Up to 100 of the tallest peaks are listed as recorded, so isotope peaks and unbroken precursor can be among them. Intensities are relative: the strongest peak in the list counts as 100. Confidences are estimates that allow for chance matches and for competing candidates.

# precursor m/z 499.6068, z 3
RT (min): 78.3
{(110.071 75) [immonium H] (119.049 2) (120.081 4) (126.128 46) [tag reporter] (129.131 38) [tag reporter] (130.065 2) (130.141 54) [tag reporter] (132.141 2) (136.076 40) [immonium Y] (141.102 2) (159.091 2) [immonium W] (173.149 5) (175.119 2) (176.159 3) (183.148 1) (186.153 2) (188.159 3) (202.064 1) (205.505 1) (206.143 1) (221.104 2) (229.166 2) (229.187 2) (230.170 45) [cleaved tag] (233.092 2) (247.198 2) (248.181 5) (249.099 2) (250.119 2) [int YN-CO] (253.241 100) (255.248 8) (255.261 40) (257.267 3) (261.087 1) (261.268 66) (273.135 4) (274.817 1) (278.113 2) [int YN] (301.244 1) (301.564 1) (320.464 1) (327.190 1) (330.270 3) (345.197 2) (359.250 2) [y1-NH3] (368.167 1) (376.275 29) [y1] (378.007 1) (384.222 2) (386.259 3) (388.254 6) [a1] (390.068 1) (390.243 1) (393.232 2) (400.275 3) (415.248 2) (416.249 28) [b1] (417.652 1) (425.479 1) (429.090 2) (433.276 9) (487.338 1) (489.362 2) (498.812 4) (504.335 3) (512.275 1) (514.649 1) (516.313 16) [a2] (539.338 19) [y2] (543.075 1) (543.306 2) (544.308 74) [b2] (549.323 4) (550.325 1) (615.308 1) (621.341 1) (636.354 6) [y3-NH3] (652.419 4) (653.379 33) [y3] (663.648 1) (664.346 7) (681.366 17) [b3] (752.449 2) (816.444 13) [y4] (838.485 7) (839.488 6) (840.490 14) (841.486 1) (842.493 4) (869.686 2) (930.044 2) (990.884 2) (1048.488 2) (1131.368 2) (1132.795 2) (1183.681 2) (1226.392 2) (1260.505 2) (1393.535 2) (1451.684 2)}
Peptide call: (+229.16)-WQHYNYK(+229.16)
Assignment confidence: 99%
PTMs: a TMT 6/10/11-plex tag on the N-terminus and a TMT 6/10/11-plex tag on K7 | Explained intensity: 58% | Measured neutral mass: 1495.799 Da | Stretches of unproven order: none

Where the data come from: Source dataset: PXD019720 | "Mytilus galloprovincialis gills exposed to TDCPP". Species of origin: Mytilus galloprovincialis. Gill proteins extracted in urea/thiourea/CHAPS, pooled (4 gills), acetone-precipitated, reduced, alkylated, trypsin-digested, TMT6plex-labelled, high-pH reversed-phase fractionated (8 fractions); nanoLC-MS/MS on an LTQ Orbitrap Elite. enzyme=trypsin. The instrument was LTQ Orbitrap Elite.